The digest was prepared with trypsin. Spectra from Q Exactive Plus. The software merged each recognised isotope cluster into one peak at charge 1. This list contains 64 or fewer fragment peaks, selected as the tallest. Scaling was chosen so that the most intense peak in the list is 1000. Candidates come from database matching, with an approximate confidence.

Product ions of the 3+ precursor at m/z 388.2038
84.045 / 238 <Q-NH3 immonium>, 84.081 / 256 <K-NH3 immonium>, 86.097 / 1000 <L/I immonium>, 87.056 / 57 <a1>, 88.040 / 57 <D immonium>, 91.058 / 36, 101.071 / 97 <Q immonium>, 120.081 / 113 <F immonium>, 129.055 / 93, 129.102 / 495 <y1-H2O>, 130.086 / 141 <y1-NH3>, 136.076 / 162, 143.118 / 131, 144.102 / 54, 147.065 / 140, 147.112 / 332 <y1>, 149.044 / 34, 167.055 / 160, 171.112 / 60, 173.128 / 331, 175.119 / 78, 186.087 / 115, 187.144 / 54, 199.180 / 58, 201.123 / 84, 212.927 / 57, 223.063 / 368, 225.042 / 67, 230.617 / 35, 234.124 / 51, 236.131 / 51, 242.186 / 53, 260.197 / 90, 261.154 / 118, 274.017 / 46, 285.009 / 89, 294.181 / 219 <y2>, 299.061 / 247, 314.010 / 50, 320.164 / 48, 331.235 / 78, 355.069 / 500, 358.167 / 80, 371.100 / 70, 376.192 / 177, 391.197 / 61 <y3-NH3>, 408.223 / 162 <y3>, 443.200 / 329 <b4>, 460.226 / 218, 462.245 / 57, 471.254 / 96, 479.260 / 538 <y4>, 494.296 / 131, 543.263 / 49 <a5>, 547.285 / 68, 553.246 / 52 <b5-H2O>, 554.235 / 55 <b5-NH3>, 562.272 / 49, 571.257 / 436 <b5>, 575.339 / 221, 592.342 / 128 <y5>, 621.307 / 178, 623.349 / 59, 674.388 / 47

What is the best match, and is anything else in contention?
NRGDQLANFK
Estimated confidence: 99%

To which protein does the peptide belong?
GldJ (gldJ, Q8KRM8), residues 310 to 319.